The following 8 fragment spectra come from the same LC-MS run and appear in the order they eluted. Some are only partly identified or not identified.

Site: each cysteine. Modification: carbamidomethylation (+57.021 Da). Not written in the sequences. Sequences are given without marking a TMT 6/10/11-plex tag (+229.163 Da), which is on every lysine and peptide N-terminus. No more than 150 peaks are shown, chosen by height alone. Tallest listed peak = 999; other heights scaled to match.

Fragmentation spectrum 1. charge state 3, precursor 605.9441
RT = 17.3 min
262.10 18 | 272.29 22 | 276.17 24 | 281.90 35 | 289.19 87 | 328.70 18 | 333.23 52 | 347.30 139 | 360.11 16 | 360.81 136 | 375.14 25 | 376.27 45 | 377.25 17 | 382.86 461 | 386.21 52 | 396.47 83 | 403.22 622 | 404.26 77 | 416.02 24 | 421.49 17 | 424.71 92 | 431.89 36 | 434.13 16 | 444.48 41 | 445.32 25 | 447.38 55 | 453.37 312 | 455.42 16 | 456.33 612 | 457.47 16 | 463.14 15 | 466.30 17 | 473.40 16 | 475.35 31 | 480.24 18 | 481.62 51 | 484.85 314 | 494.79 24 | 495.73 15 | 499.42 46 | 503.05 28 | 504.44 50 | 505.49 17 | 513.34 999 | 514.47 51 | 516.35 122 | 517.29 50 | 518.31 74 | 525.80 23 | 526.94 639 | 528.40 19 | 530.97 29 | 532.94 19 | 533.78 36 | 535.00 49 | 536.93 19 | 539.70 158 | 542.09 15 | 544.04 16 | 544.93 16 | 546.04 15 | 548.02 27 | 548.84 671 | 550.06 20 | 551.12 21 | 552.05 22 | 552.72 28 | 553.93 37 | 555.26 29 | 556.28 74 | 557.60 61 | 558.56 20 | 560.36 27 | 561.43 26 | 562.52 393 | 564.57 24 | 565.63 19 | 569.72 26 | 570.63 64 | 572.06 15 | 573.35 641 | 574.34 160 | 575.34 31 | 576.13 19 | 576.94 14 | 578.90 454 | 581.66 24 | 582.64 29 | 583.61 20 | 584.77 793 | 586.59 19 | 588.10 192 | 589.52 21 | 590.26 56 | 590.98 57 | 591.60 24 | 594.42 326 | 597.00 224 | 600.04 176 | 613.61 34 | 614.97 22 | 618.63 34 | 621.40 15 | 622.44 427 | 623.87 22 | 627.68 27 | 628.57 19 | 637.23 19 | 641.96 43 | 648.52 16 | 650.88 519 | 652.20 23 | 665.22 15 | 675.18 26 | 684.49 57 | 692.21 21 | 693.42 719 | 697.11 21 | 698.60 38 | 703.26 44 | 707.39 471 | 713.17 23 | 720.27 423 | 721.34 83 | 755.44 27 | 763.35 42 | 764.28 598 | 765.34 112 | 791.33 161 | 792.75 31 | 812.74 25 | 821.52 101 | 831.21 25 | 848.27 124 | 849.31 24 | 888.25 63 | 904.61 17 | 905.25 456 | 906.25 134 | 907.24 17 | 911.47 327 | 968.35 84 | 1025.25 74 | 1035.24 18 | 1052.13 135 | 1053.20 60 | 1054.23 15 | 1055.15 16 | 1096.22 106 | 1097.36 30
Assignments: 289.19 y2+ +NR | 403.22 y3+ +N | 516.35 y4+ +I | 573.35 y5+ +G | 720.27 y6+ +M[+15.9949] | 360.81 y6++ | 791.33 y7+ +A | 396.47 y7++ | 848.27 y8+ +G | 424.71 y8++ | 905.25 y9+ +G | 453.37 y9++ | 911.47 b6+ | 968.35 b7+ +G | 484.85 b7++ | 513.34 b8++ +G | 1096.22 b9+ +A | 548.84 b9++ | 622.44 b10++ +M[+15.9949] | 650.88 b11++ +G | 707.39 b12++ +I | 764.28 b13++ +N | 821.52 b14++ +N | 539.70 b9-H2O++ | 600.04 parent-H2O+++ | 404.26 y3+ iso1 | 517.29 y4+ iso1 | 574.34 y5+ iso1 | 721.34 y6+ iso1 | 849.31 y8+ iso1 | 906.25 y9+ iso1 | 1097.36 b9+ iso1
Sequence: M[+31.9898]GQMAMGGAM[+15.9949]GINNR
Confidence in the match: outside chance, 35%
Alternative assignments: MGQM[+31.9898]AMGGAM[+15.9949]GINNR (outside chance, 35%); MGQMAM[+31.9898]GGAM[+15.9949]GINNR (outside chance, 20%)
Protein match: Non-POU domain-containing octamer-binding protein (NONO, Q15233)

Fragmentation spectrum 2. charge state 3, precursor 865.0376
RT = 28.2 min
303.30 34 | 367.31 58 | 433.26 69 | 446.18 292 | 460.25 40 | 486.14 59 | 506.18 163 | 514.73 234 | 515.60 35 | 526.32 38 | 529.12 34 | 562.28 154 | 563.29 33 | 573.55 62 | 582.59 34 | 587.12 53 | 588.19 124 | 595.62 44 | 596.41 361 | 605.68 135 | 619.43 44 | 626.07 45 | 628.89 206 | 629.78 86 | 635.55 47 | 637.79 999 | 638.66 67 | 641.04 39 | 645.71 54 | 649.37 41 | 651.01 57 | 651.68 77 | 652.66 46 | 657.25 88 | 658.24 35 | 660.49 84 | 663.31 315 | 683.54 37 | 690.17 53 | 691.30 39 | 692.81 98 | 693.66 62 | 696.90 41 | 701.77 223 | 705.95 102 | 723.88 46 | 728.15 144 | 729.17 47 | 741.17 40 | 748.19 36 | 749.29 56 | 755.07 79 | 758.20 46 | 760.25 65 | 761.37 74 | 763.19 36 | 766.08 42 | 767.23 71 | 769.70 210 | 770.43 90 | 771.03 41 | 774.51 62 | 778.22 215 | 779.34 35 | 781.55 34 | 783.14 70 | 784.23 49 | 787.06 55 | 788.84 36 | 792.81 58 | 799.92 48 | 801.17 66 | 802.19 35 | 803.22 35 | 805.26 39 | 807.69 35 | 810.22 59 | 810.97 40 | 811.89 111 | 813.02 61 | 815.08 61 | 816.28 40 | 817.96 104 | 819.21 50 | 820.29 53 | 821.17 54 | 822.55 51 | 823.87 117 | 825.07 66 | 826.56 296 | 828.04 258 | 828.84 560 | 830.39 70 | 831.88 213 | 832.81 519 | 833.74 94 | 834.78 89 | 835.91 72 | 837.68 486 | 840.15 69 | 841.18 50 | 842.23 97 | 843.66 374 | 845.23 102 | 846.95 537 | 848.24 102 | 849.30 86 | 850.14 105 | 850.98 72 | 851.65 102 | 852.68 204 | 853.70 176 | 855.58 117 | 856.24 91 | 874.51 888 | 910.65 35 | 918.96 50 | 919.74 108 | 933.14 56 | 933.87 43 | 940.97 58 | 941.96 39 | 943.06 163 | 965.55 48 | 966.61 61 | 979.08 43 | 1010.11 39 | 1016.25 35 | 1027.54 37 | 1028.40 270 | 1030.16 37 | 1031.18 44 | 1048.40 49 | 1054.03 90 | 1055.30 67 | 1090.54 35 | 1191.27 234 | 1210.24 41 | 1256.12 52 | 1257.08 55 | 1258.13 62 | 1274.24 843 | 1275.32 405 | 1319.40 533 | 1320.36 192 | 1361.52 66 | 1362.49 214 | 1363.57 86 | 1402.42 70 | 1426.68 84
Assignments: 641.04 y5+ | 728.15 y6+ +S | 828.84 y7+ +T | 943.06 y8+ +N | 1274.24 y11+ +PSM[+15.9949] | 637.79 y11++ | 1402.42 y12+ +Q | 701.77 y12++ | 811.89 y14++ +GY | 562.28 b3+ +NSM | 663.31 b4+ +T | 760.25 b5+ +P | 1028.40 b8+ +NPG | 514.73 b8++ | 1191.27 b9+ +Y | 1319.40 b10+ +Q | 660.49 b10++ | 692.81 y12-H2O++ | 856.24 b6-H2O+ | 563.29 b3+ iso1 | 729.17 y6+ iso1 | 1275.32 y11+ iso1 | 1320.36 b10+ iso1
Sequence: NSMTPNPGYQPSM[+15.9949]NTSDMM[+31.9898]GR
Confidence in the match: outside chance, 35%
Alternative assignments: NSMTPNPGYQPSM[+15.9949]NTSDM[+31.9898]MGR (outside chance, 35%); NSMTPNPGYQPSMNTSDM[+31.9898]M[+15.9949]GR (outside chance, 10%)
Protein match: AT-rich interactive domain-containing protein 1A (ARID1A, O14497)

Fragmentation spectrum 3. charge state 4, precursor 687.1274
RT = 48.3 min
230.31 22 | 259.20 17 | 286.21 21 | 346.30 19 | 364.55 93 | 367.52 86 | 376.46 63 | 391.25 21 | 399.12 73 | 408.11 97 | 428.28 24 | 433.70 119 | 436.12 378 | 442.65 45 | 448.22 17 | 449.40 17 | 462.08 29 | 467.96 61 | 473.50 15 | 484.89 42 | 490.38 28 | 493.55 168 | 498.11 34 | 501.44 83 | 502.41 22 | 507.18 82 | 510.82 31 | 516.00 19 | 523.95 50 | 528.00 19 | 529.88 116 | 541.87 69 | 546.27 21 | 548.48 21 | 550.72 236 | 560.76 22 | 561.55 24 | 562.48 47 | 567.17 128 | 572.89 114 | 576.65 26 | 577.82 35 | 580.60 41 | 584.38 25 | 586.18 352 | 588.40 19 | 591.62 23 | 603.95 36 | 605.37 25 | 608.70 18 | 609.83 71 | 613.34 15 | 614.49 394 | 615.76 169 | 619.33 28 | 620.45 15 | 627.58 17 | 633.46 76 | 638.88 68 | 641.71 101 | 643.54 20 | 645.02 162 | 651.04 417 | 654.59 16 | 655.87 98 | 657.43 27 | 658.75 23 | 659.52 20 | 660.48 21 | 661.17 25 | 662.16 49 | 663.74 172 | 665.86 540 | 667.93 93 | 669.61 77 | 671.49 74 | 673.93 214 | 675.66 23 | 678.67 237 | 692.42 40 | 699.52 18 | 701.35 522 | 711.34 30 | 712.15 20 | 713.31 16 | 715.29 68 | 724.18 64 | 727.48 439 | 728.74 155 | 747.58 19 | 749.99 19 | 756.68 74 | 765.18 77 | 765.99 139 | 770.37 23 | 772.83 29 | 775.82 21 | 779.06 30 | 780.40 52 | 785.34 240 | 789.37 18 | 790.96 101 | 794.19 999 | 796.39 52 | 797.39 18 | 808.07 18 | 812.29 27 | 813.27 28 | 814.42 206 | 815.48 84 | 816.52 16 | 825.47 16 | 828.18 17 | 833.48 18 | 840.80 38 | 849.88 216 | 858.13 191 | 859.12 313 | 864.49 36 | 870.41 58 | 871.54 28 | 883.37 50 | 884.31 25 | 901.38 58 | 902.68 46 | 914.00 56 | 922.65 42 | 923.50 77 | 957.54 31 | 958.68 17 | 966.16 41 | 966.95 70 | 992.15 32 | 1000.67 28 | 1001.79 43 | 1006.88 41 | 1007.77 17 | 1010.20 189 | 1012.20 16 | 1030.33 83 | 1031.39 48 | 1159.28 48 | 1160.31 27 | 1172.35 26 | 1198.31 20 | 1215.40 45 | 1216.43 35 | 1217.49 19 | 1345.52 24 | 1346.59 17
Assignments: 367.52 y2++ +KK | 436.12 y3++ +H | 493.55 y4++ +N[+0.9840] | 550.72 y5++ +N | 586.18 y6++ +A | 701.35 y8++ +TE | 794.19 y10++ +GE | 529.88 y10+++ | 572.89 y11+++ +E | 615.76 y12+++ +E | 645.02 y13+++ +S | 1010.20 y14++ +S | 501.44 b3+ +GTI | 614.49 b4+ +L | 727.48 b5+ +I | 814.42 b6+ +S | 790.96 b18+++ | 502.41 b3+ iso1 | 815.48 b6+ iso1
Sequence: GTILISSEEGETEANN[+0.9840]HKK
Confidence in the match: favoured, 75%
Alternative assignments: GTILISSEEGETEAN[+0.9840]NHKK (outside chance, 20%)
Protein match: SUMO-activating enzyme subunit 2 (UBA2, Q9UBT2)

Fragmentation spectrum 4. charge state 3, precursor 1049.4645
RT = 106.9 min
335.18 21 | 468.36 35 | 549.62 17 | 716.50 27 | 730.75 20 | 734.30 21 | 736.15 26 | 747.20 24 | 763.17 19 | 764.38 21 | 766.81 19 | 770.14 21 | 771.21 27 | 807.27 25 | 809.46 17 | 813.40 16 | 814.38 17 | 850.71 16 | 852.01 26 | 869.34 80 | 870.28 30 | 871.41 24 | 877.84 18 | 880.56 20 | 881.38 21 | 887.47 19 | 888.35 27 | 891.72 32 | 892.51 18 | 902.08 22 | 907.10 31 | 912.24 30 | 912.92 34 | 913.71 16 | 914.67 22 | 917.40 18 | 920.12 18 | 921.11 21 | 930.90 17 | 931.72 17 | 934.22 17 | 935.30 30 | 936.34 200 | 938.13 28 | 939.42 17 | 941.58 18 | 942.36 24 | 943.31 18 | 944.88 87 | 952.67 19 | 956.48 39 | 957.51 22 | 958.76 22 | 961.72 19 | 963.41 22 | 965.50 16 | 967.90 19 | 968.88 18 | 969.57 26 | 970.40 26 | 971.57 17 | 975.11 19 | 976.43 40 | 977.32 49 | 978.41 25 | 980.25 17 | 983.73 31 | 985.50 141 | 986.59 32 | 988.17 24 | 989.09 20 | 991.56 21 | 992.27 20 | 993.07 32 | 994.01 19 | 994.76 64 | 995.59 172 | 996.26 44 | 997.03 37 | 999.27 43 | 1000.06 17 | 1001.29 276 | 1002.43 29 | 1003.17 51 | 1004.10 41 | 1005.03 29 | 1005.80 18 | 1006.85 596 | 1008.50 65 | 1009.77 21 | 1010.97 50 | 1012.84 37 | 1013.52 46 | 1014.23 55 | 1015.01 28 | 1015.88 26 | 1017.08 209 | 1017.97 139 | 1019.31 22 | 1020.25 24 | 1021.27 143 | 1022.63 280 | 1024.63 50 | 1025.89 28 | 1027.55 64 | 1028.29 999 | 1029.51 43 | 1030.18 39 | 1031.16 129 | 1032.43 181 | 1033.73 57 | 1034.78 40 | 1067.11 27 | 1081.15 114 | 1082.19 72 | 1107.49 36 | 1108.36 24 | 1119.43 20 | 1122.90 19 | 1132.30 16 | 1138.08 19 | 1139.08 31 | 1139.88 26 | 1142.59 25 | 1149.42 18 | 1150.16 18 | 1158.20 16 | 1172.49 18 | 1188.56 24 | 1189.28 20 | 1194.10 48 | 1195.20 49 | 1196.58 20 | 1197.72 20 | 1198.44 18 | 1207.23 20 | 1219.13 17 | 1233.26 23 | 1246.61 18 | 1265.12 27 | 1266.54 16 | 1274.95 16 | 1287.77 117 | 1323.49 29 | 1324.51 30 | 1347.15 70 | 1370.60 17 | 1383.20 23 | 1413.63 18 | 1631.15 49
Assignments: 869.34 y7+ | 1323.49 y11+ | 944.88 y16++ | 1013.52 b6+ | 995.59 b6-H2O+ | 985.50 a6+ | 936.34 y16-H2O++ or y16-NH3++ | 870.28 y7+ iso1 | 1324.51 y11+ iso1
Sequence: EM[+15.9949]EQSM[+31.9898]NMLNSNHELPDVSEFMTR
Confidence in the match: outside chance, 20%
Alternative assignments: EMEQSM[+31.9898]NM[+15.9949]LNSNHELPDVSEFMTR (outside chance, 15%)

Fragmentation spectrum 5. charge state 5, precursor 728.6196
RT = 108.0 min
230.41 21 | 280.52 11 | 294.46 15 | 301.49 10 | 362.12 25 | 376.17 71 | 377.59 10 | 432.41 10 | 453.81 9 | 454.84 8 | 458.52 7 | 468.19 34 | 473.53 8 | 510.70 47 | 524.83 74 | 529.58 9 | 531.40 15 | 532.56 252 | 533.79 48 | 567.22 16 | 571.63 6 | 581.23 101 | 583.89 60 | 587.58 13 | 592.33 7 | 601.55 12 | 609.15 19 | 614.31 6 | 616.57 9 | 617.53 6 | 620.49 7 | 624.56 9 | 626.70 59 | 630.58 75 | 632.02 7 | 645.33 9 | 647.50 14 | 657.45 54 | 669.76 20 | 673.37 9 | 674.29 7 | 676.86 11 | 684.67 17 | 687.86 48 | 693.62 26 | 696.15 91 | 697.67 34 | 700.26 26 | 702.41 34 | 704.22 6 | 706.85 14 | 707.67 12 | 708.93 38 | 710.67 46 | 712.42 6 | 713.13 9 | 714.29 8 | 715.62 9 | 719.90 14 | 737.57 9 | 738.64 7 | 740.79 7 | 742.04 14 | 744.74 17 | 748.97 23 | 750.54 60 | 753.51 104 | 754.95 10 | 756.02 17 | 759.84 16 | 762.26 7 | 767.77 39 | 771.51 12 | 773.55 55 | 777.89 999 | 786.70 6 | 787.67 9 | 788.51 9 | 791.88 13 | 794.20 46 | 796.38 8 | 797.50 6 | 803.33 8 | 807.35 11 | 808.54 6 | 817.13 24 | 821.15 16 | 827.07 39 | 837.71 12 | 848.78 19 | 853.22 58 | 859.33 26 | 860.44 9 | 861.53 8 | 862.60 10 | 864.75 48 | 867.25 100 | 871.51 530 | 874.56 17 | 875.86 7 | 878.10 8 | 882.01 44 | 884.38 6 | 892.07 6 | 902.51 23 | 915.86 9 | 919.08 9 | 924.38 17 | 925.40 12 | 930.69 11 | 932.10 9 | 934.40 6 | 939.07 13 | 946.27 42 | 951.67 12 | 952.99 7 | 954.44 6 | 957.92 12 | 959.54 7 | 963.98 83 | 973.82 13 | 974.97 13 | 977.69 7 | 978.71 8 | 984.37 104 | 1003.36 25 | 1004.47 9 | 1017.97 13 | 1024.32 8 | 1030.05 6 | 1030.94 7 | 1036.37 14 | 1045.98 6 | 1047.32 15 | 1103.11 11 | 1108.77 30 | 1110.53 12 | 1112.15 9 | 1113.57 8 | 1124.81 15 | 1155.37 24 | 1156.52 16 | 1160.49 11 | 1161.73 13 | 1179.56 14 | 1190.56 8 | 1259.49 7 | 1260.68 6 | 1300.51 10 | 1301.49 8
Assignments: 532.56 y3+ +GVK | 696.15 y8++ | 963.98 y19+++ | 750.54 b2+ +KY | 581.23 b6++ | 817.13 b10++ | 946.27 b12++ +EE
Sequence: KYPSIIVNCVEEKPKECN[+0.9840]GVK selected as M+1
Confidence in the match: probable, 90%
Protein match: 5'-3' exoribonuclease 2 (XRN2, Q9H0D6); Order not shown by the fragments: K1-Y2, P3-I6, V7-V10, P14-N18, G19-K21

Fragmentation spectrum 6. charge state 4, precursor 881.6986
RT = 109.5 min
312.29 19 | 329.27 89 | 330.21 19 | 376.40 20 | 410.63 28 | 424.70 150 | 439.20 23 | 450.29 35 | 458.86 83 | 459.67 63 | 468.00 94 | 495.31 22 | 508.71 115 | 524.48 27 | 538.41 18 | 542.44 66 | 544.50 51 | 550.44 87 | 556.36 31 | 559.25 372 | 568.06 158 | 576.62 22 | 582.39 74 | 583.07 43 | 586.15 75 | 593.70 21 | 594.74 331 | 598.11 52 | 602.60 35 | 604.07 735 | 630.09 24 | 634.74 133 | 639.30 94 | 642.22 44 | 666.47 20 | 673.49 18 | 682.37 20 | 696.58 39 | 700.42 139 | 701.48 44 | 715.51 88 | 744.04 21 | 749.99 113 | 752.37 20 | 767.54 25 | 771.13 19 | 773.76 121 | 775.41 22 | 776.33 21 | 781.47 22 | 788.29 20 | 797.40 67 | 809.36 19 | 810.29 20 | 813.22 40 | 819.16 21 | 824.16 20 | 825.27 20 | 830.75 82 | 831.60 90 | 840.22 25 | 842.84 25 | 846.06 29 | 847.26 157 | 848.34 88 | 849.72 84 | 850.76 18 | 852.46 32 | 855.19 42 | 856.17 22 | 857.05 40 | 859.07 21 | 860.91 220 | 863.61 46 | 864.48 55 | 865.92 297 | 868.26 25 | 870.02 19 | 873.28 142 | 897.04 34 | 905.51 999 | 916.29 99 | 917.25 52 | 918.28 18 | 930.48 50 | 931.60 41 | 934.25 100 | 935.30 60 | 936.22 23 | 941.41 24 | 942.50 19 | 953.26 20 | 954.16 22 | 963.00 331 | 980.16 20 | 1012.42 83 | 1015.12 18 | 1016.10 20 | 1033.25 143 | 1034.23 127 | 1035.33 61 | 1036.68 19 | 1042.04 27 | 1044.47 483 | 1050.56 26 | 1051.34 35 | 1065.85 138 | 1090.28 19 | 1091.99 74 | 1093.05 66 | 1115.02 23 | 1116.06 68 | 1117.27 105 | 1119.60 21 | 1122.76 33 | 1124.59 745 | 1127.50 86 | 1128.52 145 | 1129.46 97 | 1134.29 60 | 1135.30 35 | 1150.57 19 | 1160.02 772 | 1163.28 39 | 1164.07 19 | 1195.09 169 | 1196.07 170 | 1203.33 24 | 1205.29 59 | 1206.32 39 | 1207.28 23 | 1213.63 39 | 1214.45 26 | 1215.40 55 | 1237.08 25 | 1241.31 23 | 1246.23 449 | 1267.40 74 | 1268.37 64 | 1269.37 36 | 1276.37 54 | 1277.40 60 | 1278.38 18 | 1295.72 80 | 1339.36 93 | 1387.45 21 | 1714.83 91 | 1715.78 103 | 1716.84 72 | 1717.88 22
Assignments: 634.74 y10++ | 905.51 y13++ +PSK | 604.07 y13+++ | 963.00 y14++ +D | 1044.47 y15++ +Y | 1124.59 y16++ +C | 749.99 y16+++ | 1160.02 y17++ +A | 773.76 y17+++ | 1196.07 y18++ +A | 1246.23 y19++ +T | 1295.72 y20++ +V | 1339.36 y21++ +S | 1065.85 y25+++ | 329.27 b1+ +V | 700.42 b4+ +PCN | 847.26 b5+ +F | 934.25 b6+ +S | 1033.25 b7+ +V | 1714.83 b13+ | 1128.52 b16++ +PSK | 916.29 b6-H2O+ | 568.06 b3-H2O+ or b8++ | 1117.27 b25+++ or b8-NH3+ | 701.48 b4+ iso1 | 848.34 b5+ iso1 | 935.30 b6+ iso1 | 1715.78 b13+ iso1
Sequence: VPCNFSVTAACYDPSKPQTQM[+15.9949]Q[+0.9840]LIHR
Confidence in the match: uncertain, 45%
Alternative assignments: VPCNFSVTAACYDPSKPQTQ[+0.9840]M[+15.9949]QLIHR (outside chance, 25%); VPCNFSVTAACYDPSKPQ[+0.9840]TQM[+15.9949]QLIHR (outside chance, 20%)
Protein match: Lariat debranching enzyme (DBR1, Q9UK59)

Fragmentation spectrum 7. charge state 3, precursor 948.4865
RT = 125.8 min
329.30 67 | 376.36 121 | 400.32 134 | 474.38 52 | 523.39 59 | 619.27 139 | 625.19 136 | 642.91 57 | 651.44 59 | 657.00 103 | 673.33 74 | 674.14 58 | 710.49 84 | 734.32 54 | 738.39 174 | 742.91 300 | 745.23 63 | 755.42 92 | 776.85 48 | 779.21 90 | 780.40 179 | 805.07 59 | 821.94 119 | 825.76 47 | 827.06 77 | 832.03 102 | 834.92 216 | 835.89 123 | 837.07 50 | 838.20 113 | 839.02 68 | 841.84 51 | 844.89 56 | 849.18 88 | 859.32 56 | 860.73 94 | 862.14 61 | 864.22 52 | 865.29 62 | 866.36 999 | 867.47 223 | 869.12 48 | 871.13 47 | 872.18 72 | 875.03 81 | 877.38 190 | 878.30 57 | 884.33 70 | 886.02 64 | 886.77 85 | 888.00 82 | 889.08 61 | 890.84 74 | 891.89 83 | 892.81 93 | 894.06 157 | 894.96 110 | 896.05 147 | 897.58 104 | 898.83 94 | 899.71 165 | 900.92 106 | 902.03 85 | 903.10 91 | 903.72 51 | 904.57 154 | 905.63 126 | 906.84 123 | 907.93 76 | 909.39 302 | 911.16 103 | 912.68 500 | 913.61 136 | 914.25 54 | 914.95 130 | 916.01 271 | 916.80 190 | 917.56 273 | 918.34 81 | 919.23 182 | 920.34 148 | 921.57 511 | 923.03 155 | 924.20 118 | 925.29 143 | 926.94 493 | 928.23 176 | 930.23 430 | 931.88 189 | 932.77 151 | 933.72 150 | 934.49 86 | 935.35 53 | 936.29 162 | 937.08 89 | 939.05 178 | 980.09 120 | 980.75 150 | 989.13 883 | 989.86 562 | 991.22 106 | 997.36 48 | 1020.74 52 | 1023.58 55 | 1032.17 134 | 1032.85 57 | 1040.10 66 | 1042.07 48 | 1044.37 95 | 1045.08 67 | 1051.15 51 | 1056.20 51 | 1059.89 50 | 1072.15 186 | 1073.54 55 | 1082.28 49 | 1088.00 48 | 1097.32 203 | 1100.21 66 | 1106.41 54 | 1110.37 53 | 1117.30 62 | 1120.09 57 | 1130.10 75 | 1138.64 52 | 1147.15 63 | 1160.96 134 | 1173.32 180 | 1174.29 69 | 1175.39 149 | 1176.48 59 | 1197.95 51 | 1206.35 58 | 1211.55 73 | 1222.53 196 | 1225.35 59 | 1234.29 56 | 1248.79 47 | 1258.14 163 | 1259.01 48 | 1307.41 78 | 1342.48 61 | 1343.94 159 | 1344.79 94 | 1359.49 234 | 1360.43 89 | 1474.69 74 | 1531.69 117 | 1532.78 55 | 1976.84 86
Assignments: 376.36 y1+ +K | 523.39 y2+ +F | 651.44 y3+ +Q | 780.40 y4+ +E | 909.39 y5+ +E | 1072.15 y6+ +Y | 1173.32 y7+ +T | 1359.49 y8+ +W | 1474.69 y9+ +D | 1531.69 y10+ +G | 834.92 y11++ +H | 892.81 y12++ +D | 989.13 y14++ +PP | 1222.53 y18++ | 1258.14 y19++ +A | 400.32 b2+ +VA | 625.19 b4+ +PQ | 738.39 b5+ +L | 866.36 b6+ +Q | 1175.39 b9+ +PPD | 657.00 b10++ +H | 742.91 b12++ +GD | 886.77 b14++ +WT | 1097.32 b17++ +YEE | 1160.96 b18++ +Q | 1342.48 y8-NH3+ | 877.38 b14-H2O++ | 867.47 b6+ iso1 | 1174.29 y7+ iso1 | 1176.48 b9+ iso1 | 1360.43 y8+ iso1 | 1532.78 y10+ iso1
Sequence: VAPQLQPPDHGDWTYEEQFK
Confidence in the match: secure, 99%
Protein match: AT-rich interactive domain-containing protein 3A (ARID3A, Q99856); Order not shown by the fragments: P3-Q4

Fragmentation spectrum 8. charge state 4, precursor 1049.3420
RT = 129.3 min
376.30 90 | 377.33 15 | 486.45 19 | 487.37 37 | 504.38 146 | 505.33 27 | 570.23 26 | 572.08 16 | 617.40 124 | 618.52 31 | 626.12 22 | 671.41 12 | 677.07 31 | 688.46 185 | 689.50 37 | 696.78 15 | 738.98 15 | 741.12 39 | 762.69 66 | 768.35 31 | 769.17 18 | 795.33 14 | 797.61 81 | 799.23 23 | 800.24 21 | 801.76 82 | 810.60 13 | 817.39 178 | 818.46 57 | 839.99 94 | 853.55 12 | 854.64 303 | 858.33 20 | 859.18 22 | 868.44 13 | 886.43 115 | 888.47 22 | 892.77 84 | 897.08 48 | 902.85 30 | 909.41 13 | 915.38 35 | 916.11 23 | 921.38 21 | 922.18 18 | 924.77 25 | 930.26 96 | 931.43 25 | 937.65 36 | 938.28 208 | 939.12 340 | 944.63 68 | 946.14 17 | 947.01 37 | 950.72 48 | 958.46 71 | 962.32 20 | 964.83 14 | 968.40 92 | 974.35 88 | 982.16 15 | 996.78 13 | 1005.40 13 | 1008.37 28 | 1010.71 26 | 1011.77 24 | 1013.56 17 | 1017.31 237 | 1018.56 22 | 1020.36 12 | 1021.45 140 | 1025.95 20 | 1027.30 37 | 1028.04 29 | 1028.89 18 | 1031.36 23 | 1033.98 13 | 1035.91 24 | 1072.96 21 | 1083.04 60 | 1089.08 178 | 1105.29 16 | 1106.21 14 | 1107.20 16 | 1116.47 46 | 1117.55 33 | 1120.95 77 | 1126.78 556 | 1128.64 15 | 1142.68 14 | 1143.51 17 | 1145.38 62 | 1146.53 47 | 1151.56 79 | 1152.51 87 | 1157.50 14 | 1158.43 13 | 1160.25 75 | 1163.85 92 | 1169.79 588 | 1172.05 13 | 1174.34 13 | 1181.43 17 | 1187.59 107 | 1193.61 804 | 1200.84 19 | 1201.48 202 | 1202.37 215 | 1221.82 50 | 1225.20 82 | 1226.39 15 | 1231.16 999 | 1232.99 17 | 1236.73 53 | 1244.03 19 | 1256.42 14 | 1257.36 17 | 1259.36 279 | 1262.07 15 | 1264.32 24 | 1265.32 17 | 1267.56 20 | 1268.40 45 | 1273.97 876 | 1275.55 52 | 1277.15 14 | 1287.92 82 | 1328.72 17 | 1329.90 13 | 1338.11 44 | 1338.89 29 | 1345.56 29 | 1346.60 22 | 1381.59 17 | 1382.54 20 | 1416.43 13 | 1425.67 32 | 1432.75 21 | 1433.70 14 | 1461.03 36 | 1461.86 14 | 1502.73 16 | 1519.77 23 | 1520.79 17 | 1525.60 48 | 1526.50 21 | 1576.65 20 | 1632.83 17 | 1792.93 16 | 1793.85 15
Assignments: 376.30 y1+ +K | 504.38 y2+ +Q | 617.40 y3+ +L | 688.46 y4+ +A | 817.39 y5+ +E | 1432.75 y11+ | 1519.77 y12+ +S | 897.08 y15++ +N[+0.9840]GT | 1160.25 y21++ | 944.63 b2+ +KK | 677.07 b6++ | 741.12 b7++ +Q | 797.61 b8++ +L | 854.64 b9++ +N | 1152.51 b16++ | 1201.48 b17++ +V | 801.76 b17+++ | 1259.36 b18++ +N[+0.9840] | 1287.92 b19++ +G | 892.77 b20+++ +T | 1461.03 b23++ +SSA | 974.35 b23+++ | 1089.08 b26+++ +ETN | 1126.78 b27+++ +L | 1169.79 b28+++ +E | 1193.61 b29+++ +A | 1231.16 b30+++ +L | 1273.97 b31+++ +Q | 1221.82 b5-H2O+ | 1017.31 b24+++ or y18-NH3++ | 377.33 y1+ iso1 | 505.33 y2+ iso1 | 618.52 y3+ iso1 | 689.50 y4+ iso1 | 818.46 y5+ iso1 | 1433.70 y11+ iso1 | 1520.79 y12+ iso1
Sequence: KKPTPIQLNPAPDGSAVN[+0.9840]GTSSAETNLEALQK
Confidence in the match: probable, 85%
Protein match: Dual specificity mitogen-activated protein kinase kinase 1 (MAP2K1, Q02750); Order not shown by the fragments: K1-K2, P3-I6, P10-A11, P12-A16, S22-A23, E24-N26

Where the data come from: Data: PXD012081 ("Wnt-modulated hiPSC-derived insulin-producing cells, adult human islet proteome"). Material from Homo sapiens was analysed. Sample details: run type: fraction series; material: hiPSC-derived pancreatic endocrine cells and adult pancreatic islets (mixed in TMT pool); extract: basic pH reversed-phase peptide fraction. Protease for the digest: trypsin. For these measurements the instrument was Orbitrap Fusion and fragmentation was done by CID. Fragment tolerance: 0.5 m/z.